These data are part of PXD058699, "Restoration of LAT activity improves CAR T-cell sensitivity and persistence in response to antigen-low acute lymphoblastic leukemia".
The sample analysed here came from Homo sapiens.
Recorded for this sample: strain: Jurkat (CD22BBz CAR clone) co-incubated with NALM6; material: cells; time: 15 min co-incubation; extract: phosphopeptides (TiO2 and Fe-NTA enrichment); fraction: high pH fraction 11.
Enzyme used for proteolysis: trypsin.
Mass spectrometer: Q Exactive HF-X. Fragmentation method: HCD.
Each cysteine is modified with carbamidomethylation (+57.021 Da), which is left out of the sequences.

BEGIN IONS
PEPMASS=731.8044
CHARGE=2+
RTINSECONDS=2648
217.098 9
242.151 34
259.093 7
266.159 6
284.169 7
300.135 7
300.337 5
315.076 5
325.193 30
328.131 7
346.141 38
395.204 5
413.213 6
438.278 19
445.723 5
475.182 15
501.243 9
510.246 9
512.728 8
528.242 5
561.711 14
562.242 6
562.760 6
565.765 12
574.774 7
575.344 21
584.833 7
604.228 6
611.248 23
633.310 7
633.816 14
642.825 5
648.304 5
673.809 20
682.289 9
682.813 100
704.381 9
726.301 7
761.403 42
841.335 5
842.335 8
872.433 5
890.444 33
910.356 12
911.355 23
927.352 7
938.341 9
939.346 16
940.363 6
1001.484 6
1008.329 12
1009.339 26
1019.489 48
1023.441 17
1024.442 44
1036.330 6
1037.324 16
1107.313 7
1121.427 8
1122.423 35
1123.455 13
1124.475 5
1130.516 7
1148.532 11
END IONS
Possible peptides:
1) S[+79.9663]FEEEGEHLGSR[+6.0201] - 0.99
PTMs: phosphorylation on S1 and a heavy SILAC label on R12 | Elemental formula: C51[13C]6H86N17O26P | Error: +5.0 ppm | Intensity explained: 48% | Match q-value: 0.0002 | Protein's organism: Homo sapiens | Neutral mass: 1461.594 Da | Order not fixed by the main ion series: E7-H8, G10-R12
Identified fragments: b2-H3PO4 217.098 | int(EE) 259.093 | b2 315.076 | y3 325.193 | b3-H3PO4 346.141 | int(HLGS) 395.204 | y4 438.278 | y8++ 445.723 | b4-H3PO4 475.182 | y9-H2O++ 501.243 | y9++ 510.246 | y10-H2O++ 565.765 | y10++ 574.774 | b5-H3PO4 604.228 | y11++ 648.304 | prec-H3PO4++ 682.813 | y6 704.381 | y7 761.403 | y8-H2O 872.433 | y8 890.444 | b8-H3PO4 927.352 | y9-H2O 1001.484 | y9 1019.489 | y10-H2O 1130.516 | y10 1148.532